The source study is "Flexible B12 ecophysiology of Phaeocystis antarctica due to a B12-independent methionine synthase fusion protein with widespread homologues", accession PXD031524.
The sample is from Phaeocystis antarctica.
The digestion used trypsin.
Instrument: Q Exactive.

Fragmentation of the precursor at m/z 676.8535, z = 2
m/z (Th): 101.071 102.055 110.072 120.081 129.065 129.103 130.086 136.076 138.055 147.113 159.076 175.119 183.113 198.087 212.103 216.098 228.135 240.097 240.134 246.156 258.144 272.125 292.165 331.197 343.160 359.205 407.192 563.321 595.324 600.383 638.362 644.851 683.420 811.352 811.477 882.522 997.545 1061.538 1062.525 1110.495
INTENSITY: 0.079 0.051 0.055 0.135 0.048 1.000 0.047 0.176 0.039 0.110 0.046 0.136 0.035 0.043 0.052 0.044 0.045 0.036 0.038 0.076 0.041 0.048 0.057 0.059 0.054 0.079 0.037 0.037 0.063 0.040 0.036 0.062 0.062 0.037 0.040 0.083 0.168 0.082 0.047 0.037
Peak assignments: {"175.119": "y1", "246.156": "y2", "600.383": "y5", "1061.538": "y9", "595.324": "y10(2+)", "292.165": "b2", "407.192": "b3", "683.420": "y6-CH4SO", "811.477": "y7-CH4SO", "882.522": "y8-CH4SO", "997.545": "y9-CH4SO", "563.321": "y10-CH4SO(2+)", "644.851": "parent-CH4SO(2+)", "101.071": "imm(Q)", "136.076": "imm(Y)"}
Leading candidate: YKDAQM[Oxidation]QLLAR (confidence 0.99)
Monoisotopic mass: 1351.6918 Da
Error: +0.5 ppm
Matched intensity: 35%
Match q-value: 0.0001
Protein match: Fructose-bisphosphate aldolase (PANT1444_LOCUS15377, A0A7S0EZV7)
Protein's organism: Phaeocystis antarctica
Precursor neutral mass: 1351.692 Da
Order not fixed by the main ion series: A4-M6, Q7-L9